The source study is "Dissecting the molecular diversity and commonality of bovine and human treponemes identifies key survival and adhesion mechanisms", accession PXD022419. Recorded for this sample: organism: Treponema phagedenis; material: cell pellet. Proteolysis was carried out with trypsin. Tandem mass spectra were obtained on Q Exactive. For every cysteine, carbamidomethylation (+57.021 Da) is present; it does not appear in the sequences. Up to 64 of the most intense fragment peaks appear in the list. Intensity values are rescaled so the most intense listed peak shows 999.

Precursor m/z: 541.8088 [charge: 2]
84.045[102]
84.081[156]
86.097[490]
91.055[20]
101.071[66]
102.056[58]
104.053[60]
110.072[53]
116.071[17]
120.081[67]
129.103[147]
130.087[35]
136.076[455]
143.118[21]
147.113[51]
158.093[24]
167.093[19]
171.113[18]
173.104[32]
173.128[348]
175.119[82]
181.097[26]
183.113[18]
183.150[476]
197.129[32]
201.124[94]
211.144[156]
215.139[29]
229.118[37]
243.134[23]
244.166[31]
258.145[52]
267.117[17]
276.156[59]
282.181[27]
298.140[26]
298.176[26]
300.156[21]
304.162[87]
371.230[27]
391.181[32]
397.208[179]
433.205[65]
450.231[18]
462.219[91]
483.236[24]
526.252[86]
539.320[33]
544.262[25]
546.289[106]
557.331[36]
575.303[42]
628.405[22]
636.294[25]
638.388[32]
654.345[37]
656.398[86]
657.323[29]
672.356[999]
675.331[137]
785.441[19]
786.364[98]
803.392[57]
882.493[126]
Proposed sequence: SLPIPLADEK [0.99]
Modifications: none; Mass error: +1.0 ppm; Intensity explained: 66%; Backbone bonds with an ion: 8 of 9; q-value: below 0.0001; Precursor neutral mass: 1081.603 Da; Stretches of unproven order: S1-L2
Peak labels: y_6 at 672.356, imm(L/I) at 86.097, internal-LP-CO at 183.150, a_2 at 173.128, internal-PLAD at 397.208, internal-LP at 211.144, imm(K-NH3) at 84.081, y_1-H2O at 129.103, y_8 at 882.493, imm(E-H2O) at 84.045, b_2 at 201.124, y_4 at 462.219, internal-PLADE at 526.252, y_2 at 276.156, imm(E) at 102.056, y_2-H2O at 258.145, y_1 at 147.113, y_5 at 575.303, y_6-H2O at 654.345, y_1-NH3 at 130.087, y_3 at 391.181, internal-PLA at 282.181, b_3 at 298.176, internal-LAD at 300.156, y_7 at 785.441, b_2-H2O at 183.113
Probable co-eluting peptide: KLVESVYQELEER, 3+, precursor 541.29. Ions: y_1 at 175.119, y_2 at 304.162, y_3 at 433.205, y_4 at 546.289, b_5 at 557.331, b_6 at 656.398, y_5 at 675.331, y_6 at 803.392